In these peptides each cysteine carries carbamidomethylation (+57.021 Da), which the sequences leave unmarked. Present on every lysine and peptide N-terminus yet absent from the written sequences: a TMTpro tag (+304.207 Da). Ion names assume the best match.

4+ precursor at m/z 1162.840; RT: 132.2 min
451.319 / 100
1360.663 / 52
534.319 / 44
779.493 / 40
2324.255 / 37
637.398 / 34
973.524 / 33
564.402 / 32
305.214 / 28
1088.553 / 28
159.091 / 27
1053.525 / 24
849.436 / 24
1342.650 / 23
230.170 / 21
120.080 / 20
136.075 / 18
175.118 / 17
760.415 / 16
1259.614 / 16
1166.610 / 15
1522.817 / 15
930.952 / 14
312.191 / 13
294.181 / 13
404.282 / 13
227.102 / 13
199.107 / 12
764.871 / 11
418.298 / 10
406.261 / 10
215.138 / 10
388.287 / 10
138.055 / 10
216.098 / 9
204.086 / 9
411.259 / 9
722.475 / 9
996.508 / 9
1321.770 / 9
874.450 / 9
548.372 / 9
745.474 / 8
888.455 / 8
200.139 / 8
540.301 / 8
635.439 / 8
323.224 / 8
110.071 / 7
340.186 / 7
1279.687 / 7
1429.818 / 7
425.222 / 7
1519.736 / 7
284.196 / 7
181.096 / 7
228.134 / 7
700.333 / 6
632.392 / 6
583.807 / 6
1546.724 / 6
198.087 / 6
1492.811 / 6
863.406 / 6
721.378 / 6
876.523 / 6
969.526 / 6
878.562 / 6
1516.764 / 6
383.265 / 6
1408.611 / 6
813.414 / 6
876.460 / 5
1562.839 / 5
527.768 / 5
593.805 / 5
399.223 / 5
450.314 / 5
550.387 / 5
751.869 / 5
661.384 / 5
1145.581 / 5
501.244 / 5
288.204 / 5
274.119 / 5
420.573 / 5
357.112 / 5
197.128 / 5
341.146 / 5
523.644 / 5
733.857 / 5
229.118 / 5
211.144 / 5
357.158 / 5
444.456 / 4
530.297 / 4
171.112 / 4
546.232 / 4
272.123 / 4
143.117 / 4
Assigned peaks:
136.08 → imm(Y)
159.09 → imm(W)
198.09 → int. GSA-H2O
216.10 → int. GSA
272.12 → int. VDG
284.20 → int. VIA
294.18 → int. PTL-H2O
305.21 → cleaved tag
312.19 → int. PTL
341.15 → int. PEN
406.26 → b1
411.26 → int. PTLV
451.32 → y1
501.24 → int. WSQV
534.32 → b2
540.30 → int. PTLVE
564.40 → y2
635.44 → y3
700.33 → int. PTLVEC
722.48 → y4
760.42 → b4
779.49 → y5
874.45 → b5
878.56 → y6
973.52 → b6
1088.55 → b7
1145.58 → b8
1259.61 → b9
1342.65 → b10-H2O
1360.66 → b10
First choice: TQPENVDGNTWSQVIALYPTLVECITCSSSDVGSALK
Posterior probability: 0.90
Alternative assignments: none
Modifications: only the fixed ones | Monoisotopic mass: 4647.3334 Da | Cleavages seen: 15 of 36 | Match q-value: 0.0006 | Protein: Protein MON2 homolog (Mon2, Q80TL7) | Residues: 1657-1693 | Measured neutral mass: 4647.331 Da | Stretches of unproven order: P3-E4, W11-D31

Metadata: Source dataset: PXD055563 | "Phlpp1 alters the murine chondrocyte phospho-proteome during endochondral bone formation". This sample is of Mus musculus origin. Recorded for this sample: material: chondrocytes; extract: total protein (unenriched); fraction: 10. Proteins were proteolysed with trypsin. Instrument: Orbitrap Fusion Lumos.